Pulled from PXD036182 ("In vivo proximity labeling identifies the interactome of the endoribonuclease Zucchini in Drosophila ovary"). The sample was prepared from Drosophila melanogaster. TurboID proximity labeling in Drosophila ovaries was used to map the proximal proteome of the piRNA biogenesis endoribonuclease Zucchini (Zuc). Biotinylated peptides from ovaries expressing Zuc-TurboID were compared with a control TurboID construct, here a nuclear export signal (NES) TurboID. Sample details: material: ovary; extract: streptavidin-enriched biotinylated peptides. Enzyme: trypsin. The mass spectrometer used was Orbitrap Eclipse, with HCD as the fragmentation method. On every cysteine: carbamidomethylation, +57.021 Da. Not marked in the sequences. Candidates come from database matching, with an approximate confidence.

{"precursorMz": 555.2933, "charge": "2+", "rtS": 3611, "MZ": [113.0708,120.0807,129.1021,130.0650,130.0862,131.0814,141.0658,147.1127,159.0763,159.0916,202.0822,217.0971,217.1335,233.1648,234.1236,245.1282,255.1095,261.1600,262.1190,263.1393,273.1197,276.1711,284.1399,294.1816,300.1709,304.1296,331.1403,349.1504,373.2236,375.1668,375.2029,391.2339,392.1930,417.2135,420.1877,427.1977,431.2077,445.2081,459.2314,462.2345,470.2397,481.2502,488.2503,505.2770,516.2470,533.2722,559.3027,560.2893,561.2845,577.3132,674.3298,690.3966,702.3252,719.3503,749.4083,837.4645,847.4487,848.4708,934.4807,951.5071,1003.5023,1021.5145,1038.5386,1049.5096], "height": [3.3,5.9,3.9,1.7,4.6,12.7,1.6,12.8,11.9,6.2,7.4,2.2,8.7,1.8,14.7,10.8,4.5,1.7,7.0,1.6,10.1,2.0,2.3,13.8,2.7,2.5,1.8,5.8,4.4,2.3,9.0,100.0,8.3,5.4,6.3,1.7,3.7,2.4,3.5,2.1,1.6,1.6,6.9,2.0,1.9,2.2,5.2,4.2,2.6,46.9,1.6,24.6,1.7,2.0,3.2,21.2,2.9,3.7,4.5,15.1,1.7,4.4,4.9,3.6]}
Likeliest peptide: ASNFLWPFK (secure)
Modified residues: none
Chemical formula: C56H76N12O12
Error: +1.3 ppm
Share of listed intensity explained: 89%
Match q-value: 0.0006
Source protein: Large ribosomal subunit protein uL30 (RpL7, P32100)
Organism: Drosophila melanogaster
Annotation: 147.1127 (y1 +K) | 294.1816 (y2 +F) | 391.2339 (y3 +P) | 577.3132 (y4 +W) | 690.3966 (y5 +L) | 837.4645 (y6 +F) | 951.5071 (y7 +N) | 1038.5386 (y8 +S) | 159.0763 (b2 +AS) | 273.1197 (b3 +N) | 420.1877 (b4 +F) | 533.2722 (b5 +L) | 719.3503 (b6 +W) | 129.1021 (y1-H2O) | 130.0862 (y1-NH3) | 276.1711 (y2-H2O) | 373.2236 (y3-H2O) | 559.3027 (y4-H2O) | 560.2893 (y4-NH3) | 934.4807 (y7-NH3) | 1021.5145 (y8-NH3) | 141.0658 (b2-H2O) | 255.1095 (b3-H2O) | 516.2470 (b5-NH3) | 702.3252 (b6-NH3) | 131.0814 (a2) | 392.1930 (a4) | 505.2770 (a5) | 202.0822 (int SN) | 217.1335 (int PF-CO) | 233.1648 (int FL-CO) | 234.1236 (int NF-CO) | 245.1282 (int PF) | 261.1600 (int FL) | 262.1190 (int NF) | 284.1399 (int WP) | 300.1709 (int LW) | 331.1403 (int SNF-H2O) | 349.1504 (int SNF) | 375.2029 (int NFL) | 431.2077 (int WPF) | 462.2345 (int SNFL) | 561.2845 (int NFLW) | 120.0807 (imm F) | 159.0916 (imm W)